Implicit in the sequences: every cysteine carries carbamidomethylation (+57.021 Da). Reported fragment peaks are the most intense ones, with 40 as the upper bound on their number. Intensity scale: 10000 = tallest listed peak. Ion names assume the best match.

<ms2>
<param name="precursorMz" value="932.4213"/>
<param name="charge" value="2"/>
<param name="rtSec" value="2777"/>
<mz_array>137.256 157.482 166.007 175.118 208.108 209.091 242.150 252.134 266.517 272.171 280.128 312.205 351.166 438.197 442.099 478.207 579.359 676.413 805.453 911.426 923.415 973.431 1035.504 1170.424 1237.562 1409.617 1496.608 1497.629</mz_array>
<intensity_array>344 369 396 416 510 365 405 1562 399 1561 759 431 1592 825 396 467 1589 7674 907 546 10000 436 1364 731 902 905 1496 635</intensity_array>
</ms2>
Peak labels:
* 175.118 = y1
* 272.171 = y2
* 579.359 = y5
* 676.413 = y6
* 805.453 = y7
* 1035.504 = y9
* 1237.562 = y11
* 1409.617 = y13
* 208.108 = b2-H2O
* 209.091 = b2-NH3
* 280.128 = b3-NH3
* 351.166 = b4-NH3
* 438.197 = b5-NH3
* 1170.424 = b12-H2O
* 923.415 = p-H2O^2
Putative peptide: QPAASGDSDDDEPPPLPR
P(correct): 90%
Modifications: none
Molecular formula: C77H118N22O32
Calculated mass: 1862.8282 Da
Intensity explained: 79%
Bonds covered: 8 of 17
Observed mass: 1862.828 Da
Order taken from the database: Q1-S5, G6-D7, S8-D9, P14-L16

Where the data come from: The origin of the sample is Homo sapiens. Sample details: method: Q Exactive, LC-MS/MS. Fragmentation = HCD.